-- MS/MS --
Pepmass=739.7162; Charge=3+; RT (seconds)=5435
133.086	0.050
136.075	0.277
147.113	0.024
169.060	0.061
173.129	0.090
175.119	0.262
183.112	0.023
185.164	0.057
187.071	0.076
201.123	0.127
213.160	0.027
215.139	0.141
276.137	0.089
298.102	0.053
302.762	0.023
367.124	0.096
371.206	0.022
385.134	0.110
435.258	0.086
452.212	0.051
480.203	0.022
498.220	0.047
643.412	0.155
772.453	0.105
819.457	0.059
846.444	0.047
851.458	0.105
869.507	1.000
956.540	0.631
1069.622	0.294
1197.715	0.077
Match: EGESLEDLM[+15.9949]KLSPEELLLR
Estimated probability: 99%
Chemical formula: C95H161N23O35S
Calculated monoisotopic mass: 2216.1246 Da
Error: +1.0 ppm
Intensity explained: 81%
Bonds covered: 9 of 18
Order not shown by the fragments: E1-G2, E3-L5, E6-M9, E15-L18
Fragment assignments: 169.060 = b2-H2O | 173.129 = int(SL-CO) | 175.119 = y1 | 183.112 = int(SL-H2O) | 187.071 = b2 | 201.123 = int(SL) | 276.137 = int(M[+15.9949]K) | 298.102 = b3-H2O | 385.134 = b4-H2O | 435.258 = y7++ | 498.220 = b5-H2O | 643.412 = y5 | 772.453 = y6 | 819.457 = y14-CH4SO++ | 851.458 = y14++ | 869.507 = y7 | 956.540 = y8 | 1069.622 = y9 | 1197.715 = y10

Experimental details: The sample: organism: Homo sapiens (ancient); material: dental calculus; extract: demineralized, SP3 protein extraction. The proteins were cleaved with trypsin. Data were collected on Q Exactive.